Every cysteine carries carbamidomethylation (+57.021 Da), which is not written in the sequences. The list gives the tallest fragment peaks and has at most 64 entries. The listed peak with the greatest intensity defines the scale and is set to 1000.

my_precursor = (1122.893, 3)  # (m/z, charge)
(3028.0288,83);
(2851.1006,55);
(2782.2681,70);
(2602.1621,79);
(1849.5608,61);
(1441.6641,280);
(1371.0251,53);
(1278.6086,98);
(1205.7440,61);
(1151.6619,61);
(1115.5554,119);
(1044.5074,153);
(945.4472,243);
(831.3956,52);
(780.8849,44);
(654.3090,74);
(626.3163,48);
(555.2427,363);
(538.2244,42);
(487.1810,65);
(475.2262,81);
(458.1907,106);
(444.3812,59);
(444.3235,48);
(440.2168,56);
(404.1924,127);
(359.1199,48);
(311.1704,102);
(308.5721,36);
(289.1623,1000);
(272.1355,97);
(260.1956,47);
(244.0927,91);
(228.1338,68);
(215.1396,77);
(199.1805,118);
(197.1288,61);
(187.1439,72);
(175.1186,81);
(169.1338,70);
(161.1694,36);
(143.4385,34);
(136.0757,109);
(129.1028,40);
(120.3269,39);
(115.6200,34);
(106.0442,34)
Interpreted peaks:
| m/z | ion |
|---|---|
| 175.1186 | y1 +R |
| 289.1623 | y2 +N |
| 404.1924 | y3 +N(deam) |
| 475.2262 | y4 +A |
| 831.3956 | y7 +NEL |
| 945.4472 | y8 +N |
| 1044.5074 | y9 +V |
| 1115.5554 | y10 +A |
| 1278.6086 | y11 +Y |
| 1441.6641 | y12 +Y |
| 215.1396 | b2 +TI |
| 272.1355 | y2-NH3 |
| 197.1288 | b2-H2O |
| 311.1704 | b3-H2O |
| 654.3090 | b6-H2O |
| 187.1439 | a2 |
| 228.1338 | int. IN |
| 244.0927 | int. NE |
| 359.1199 | int. NED |
| 440.2168 | int. IYY |
| 458.1907 | int. NLDD |
| 555.2427 | int. PVNED |
| 136.0757 | immonium Y |
Interpretation: TINLDDAVFGLPVNEDVIYYAVNNELAN(deam)NR
Certainty: 0.90
PTMs: deamidation on N28
Theoretical neutral mass: 3365.6416 Da
Cleavages seen: 11 of 29
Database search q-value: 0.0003
Precursor neutral mass: 3365.657 Da
Residues whose order the peaks leave open: T1-I2, N3-I18, N24-L26

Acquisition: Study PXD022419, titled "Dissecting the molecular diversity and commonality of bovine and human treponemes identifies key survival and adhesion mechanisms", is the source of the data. The sample: material: cell pellet. The enzyme used for digestion was trypsin. Acquisition instrument: Q Exactive.